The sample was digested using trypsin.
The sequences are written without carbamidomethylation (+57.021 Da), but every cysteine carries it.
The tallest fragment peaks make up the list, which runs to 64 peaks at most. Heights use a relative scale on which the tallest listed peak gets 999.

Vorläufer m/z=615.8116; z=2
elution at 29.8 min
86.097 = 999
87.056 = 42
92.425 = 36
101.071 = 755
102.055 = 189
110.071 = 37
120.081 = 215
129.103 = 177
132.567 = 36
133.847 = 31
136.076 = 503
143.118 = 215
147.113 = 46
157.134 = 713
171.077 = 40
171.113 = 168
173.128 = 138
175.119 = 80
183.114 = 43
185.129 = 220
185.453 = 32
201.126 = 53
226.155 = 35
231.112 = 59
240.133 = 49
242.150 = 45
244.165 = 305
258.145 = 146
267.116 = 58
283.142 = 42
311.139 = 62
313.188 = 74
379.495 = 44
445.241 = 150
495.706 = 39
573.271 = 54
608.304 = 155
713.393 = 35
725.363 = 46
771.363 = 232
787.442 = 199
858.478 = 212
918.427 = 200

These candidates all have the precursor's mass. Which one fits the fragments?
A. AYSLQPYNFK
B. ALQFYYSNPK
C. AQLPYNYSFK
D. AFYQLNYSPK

Select B (ALQFYYSNPK). Number of matched b and y ions: 1 for A, 8 for B, 3 for C and 3 for D.

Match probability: 99%
Labelled peaks: 86.10 imm. L/I | 87.06 imm. N | 101.07 imm. Q | 120.08 imm. F | 129.10 y1-H2O | 136.08 imm. Y | 147.11 y1 | 157.13 a2 | 185.13 b2 | 226.16 y2-H2O | 242.15 int LQ | 244.17 y2 | 283.14 int FY-CO | 311.14 int FY | 313.19 b3 | 445.24 y4 | 608.30 y5 | 771.36 y6 | 918.43 y7